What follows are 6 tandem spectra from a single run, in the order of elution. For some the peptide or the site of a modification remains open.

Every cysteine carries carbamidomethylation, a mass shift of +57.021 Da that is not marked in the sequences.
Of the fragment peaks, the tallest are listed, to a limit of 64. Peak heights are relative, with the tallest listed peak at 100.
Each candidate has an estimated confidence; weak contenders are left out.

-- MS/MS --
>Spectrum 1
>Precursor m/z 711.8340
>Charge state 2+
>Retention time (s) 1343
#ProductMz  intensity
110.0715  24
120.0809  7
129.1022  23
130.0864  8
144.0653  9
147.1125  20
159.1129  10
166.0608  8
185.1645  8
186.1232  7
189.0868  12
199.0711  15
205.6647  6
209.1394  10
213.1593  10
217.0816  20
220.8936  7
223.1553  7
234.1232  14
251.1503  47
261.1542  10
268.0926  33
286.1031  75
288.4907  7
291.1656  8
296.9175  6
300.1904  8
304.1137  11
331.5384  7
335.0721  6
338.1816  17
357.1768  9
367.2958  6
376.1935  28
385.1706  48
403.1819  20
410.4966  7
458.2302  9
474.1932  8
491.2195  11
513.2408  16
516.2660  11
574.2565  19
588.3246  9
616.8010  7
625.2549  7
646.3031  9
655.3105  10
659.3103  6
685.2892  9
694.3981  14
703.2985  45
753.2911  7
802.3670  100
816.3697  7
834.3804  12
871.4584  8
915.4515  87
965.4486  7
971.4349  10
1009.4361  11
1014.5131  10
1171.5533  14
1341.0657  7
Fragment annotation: none
Peptide: no confident match
Observed mass: 1421.653 Da

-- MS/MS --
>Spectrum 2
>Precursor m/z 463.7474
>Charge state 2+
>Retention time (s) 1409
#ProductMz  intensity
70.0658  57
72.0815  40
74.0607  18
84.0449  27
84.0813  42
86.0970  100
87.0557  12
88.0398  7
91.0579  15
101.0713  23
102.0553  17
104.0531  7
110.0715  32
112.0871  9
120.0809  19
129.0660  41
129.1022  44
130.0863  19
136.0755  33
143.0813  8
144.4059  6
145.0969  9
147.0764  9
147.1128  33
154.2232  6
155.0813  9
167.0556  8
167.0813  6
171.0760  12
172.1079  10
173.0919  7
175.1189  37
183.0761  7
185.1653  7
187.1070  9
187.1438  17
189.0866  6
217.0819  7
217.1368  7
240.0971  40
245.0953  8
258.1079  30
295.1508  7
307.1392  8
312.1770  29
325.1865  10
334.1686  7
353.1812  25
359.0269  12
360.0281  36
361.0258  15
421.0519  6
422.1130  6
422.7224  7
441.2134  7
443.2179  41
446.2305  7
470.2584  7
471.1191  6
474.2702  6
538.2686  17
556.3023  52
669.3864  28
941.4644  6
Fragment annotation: {"immonium E-H2O": 84.0449, "immonium L/I": 86.0970, "immonium Q": 101.0713, "a1": 102.0553, "immonium M": 104.0531, "immonium H": 110.0715, "immonium R-NH3": 112.0871, "y1": 175.1189, "b2-H2O": 240.0971, "b2": 258.1079, "y2-NH3": 295.1508, "y2": 312.1770, "b3-H2O": 353.1812, "y3": 443.2179, "y4": 556.3023, "y5": 669.3864}
Peptide: EQILMHR 0.90
Share of listed intensity explained: 42%; Bonds covered: 5 of 6; Protein's organism: Sparus aurata; Observed mass: 925.480 Da

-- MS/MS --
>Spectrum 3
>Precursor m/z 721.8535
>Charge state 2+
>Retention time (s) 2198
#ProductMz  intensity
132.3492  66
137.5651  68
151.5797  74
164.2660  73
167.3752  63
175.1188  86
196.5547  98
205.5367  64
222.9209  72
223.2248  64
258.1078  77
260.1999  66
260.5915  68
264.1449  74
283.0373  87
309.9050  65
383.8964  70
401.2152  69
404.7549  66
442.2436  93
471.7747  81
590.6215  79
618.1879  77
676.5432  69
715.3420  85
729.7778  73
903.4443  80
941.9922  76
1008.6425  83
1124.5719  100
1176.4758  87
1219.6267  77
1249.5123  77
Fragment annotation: none
Peptide: none found
Observed mass: 1441.692 Da

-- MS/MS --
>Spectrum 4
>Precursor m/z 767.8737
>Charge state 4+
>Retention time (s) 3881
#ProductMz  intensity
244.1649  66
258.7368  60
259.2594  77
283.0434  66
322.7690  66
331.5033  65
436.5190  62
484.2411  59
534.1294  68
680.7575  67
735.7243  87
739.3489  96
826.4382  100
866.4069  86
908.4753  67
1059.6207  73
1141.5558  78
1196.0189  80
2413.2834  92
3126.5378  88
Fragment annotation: none
Peptide: no reliable match
Observed mass: 3067.466 Da

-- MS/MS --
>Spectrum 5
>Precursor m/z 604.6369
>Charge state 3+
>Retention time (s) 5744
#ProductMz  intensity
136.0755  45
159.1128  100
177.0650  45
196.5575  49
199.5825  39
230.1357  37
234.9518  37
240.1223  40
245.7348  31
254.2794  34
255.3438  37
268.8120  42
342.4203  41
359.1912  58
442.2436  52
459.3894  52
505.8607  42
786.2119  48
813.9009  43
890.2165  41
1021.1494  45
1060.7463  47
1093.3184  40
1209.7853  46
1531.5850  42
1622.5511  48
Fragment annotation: none
Peptide: no confident match
Observed mass: 1810.889 Da

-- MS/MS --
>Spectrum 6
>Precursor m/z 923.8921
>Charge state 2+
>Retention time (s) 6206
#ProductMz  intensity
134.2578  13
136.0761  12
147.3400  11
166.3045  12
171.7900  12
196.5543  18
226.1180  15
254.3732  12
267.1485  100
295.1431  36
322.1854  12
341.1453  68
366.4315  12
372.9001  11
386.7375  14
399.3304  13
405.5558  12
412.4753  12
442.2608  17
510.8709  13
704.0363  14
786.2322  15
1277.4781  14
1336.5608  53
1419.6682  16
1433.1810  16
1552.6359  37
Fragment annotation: {"y10": 1277.4781}
Peptide: GAVLDNM(+15.99)FM(+15.99)GESCDIR 0.40
Observed mass: 1845.770 Da

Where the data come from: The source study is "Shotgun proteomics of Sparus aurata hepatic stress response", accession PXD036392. This one is from Sparus aurata. Label-free shotgun proteomics of gilthead seabream liver to characterise the hepatic stress response. Three separate trials (overcrowding, repeated net handling with air exposure, and hypoxia) each compared a control group with a challenged group in triplicate tanks, with two fish sampled per tank. Sample conditions: material: liver; trial: overcrowding; time: 54 days. The peptides result from digestion with trypsin. Data were collected on Q Exactive.